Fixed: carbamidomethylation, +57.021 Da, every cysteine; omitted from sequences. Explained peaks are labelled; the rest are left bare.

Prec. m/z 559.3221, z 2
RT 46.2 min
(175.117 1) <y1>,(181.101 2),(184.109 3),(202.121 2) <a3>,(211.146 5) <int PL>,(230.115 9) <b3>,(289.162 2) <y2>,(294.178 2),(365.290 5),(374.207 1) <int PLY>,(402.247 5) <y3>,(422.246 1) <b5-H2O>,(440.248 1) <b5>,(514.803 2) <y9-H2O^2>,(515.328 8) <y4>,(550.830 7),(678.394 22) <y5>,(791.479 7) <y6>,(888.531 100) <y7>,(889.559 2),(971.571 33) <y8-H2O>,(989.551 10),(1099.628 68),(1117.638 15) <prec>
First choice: AGTPLYLINR (0.99)
Mods: none
Precursor mass error: +0.5 ppm
Bond coverage: 7 of 9
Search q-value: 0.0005
Measured neutral mass: 1116.630 Da

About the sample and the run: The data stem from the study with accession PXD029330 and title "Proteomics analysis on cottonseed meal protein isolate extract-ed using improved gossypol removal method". In terms of species, the sample is from Gossypium hirsutum. Sample conditions: material: cottonseed meal protein isolate; treatment: gossypol removal (phosphoric acid in ethanol). Cleavage enzyme: trypsin. The peptides were measured on TripleTOF 6600.